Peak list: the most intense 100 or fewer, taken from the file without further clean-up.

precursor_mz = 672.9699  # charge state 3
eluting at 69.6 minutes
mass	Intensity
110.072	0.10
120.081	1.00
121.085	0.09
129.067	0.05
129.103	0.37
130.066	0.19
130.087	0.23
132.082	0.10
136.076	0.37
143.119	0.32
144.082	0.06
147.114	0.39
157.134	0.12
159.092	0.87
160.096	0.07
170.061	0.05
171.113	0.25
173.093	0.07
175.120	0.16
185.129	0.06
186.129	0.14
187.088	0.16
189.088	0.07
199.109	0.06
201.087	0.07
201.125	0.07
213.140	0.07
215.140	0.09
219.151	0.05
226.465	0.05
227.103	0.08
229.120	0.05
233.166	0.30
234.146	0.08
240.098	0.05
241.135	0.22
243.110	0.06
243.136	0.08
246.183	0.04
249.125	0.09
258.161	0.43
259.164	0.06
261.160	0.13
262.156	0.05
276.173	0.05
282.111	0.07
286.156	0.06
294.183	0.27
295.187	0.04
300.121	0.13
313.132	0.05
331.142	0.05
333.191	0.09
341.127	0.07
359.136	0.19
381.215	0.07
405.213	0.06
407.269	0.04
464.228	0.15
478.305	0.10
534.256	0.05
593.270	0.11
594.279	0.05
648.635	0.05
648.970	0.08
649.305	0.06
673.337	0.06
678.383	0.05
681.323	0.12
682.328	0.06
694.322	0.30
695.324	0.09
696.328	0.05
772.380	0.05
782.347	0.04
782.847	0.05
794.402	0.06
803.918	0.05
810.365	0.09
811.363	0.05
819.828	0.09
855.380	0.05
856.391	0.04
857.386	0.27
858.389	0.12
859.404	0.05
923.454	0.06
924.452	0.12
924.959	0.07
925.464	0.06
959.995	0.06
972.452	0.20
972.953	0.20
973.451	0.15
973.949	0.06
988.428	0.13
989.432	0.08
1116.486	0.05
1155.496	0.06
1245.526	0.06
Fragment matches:
175.120	y1
262.156	y2
333.191	y3
464.228	y4
593.270	y5
694.322	y6
857.386	y7
988.428	y8
1116.486	y9
1245.526	y10
772.380	b8
300.121	b3-H2O
189.088	a2
136.076	imm(Y)
594.279	y5 isotope
695.324	y6 isotope
696.328	y6 2nd isotope
858.389	y7 isotope
989.432	y8 isotope
Hits:
* DTTLNGAVEQMYTEMASR | 99%
PTMs: none | Formula: C82H133N23O32S2 | Theoretical neutral mass: 2015.8928 Da | Error: -2.5 ppm | Bonds covered: 10 of 17 | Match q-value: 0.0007 | Stretches of unproven order: D1-V8

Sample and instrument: The enzyme used for digestion was trypsin. Ions fragmented via HCD.